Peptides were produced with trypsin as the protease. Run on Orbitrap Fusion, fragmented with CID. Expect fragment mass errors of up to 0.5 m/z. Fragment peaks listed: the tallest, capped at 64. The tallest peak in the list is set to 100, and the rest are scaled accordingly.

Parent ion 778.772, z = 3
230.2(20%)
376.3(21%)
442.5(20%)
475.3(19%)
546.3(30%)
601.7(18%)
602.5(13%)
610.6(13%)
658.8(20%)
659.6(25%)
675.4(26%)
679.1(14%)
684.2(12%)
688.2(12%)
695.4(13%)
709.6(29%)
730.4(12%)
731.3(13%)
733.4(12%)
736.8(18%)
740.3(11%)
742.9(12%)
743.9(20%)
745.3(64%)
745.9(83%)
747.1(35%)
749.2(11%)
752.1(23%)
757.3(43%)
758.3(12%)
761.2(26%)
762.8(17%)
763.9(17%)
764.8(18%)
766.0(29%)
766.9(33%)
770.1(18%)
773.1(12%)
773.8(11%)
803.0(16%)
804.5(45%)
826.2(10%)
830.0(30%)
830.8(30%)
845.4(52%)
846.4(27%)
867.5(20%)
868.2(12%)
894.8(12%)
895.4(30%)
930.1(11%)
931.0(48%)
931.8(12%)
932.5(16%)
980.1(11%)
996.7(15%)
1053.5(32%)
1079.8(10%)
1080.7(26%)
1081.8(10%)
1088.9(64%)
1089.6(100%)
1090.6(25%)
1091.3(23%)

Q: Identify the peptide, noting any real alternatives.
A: {"(tmt)-LEEEDK(tmt)NTIEEAVK(tmt)": 0.99}

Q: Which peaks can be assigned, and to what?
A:
mz,ion
376.3,y1
475.3,y2
546.3,y3
675.4,y4
804.5,y5
745.9,y9++
803.0,y10++
867.5,y11++
932.5,y12++
996.7,y13++
730.4,b4
845.4,b5
709.6,b8++
766.0,b9++
830.8,b10++
895.4,b11++
931.0,b12++
980.1,b13++
773.1,prec-H2O+++
846.4,b5 iso1

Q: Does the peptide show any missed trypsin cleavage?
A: 1, after K6.

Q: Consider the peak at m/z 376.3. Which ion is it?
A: Assignment for m/z 376.3: y1, i.e. the last residue (K), charge 1+.